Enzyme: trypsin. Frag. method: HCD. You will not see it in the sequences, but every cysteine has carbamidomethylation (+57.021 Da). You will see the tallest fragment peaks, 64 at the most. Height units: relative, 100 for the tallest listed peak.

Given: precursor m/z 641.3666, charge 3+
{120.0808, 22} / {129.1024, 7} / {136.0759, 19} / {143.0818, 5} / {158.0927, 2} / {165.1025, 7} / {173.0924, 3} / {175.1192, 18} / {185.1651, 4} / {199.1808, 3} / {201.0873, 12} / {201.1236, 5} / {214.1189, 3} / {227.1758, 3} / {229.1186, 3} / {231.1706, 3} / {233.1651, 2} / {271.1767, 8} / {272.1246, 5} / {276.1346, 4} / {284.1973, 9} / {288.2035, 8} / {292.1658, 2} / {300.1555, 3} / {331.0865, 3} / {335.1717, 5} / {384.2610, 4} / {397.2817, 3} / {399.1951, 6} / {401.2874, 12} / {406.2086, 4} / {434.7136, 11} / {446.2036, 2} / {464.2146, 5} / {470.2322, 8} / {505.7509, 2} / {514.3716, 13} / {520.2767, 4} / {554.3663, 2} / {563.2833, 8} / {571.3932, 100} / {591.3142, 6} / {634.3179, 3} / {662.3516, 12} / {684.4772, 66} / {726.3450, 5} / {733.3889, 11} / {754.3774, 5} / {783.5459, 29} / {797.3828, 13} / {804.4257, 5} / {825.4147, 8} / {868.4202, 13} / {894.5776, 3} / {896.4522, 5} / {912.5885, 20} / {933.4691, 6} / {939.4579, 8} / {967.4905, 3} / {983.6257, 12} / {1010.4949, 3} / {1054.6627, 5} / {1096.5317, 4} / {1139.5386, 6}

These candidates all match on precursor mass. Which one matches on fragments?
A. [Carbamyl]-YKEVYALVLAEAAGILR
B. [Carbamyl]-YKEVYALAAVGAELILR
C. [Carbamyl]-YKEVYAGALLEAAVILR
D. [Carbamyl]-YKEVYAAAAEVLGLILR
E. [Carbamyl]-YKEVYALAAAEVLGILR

The answer is D, [Carbamyl]-YKEVYAAAAEVLGLILR. The b and y ion matches total 9 for A, 10 for B, 10 for C, 23 for D and 10 for E.

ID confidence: 99%
Peak labels:
136.0759 imm Y
143.0818 internal AA
158.0927 y1-NH3
173.0924 internal AE-CO
175.1192 y1
199.1808 internal LI-CO
201.0873 internal AE
201.1236 internal EV-CO
214.1189 internal AAA
227.1758 internal LI
229.1186 internal EV
271.1767 y2-NH3
272.1246 internal AAE
284.1973 internal LGL
288.2035 y2
300.1555 internal AEV
335.1717 b2
384.2610 y3-NH3
397.2817 internal LGLI
399.1951 b6(2+)
401.2874 y3
434.7136 b7(2+)
446.2036 b3-H2O
464.2146 b3
470.2322 b8(2+)
505.7509 b9(2+)
514.3716 y4
520.2767 internal KEVY
554.3663 y5-NH3
563.2833 b4
571.3932 y5
684.4772 y6
726.3450 b5
783.5459 y7
797.3828 b6
868.4202 b7
894.5776 y8-H2O
912.5885 y8
939.4579 b8
983.6257 y9
1010.4949 b9
1054.6627 y10
1139.5386 b10